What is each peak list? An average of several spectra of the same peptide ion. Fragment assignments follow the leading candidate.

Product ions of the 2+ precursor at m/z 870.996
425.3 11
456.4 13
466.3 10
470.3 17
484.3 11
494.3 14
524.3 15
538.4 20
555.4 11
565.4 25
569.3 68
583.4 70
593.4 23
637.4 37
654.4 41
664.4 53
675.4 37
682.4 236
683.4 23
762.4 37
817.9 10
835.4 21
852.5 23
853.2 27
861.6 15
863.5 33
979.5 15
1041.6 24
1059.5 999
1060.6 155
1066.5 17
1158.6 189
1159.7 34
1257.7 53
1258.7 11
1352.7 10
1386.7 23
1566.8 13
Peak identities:
675.4,y6
762.4,y7 +S
863.5,y8 +T
1059.5,y10 +PV
1158.6,y11 +V
1257.7,y12 +V
1386.7,y13 +E
484.3,b5
583.4,b6 +V
682.4,b7 +V
1352.7,b14
1041.6,y10-H2O
466.3,b5-H2O
565.4,b6-H2O
664.4,b7-H2O
654.4,a7
683.4,b7 isotope
1060.6,y10 isotope
1159.7,y11 isotope
1258.7,y12 isotope
Matches:
* LLGAEVVPVTSGTQTLR 99%
Modifications: none
Share of listed intensity explained: 85%
Protein: Tryptophan synthase (trp2, O13831)
Location: 445-461
Taxon: Schizosaccharomyces pombe
Order not fixed by the main ion series: L1-A4, P8-V9, G12-Q14, T15-R17

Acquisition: The sample was obtained from Schizosaccharomyces pombe. The technique used to fragment the peptides was CID. Low-resolution MS/MS; allow 0.5 m/z on fragment masses.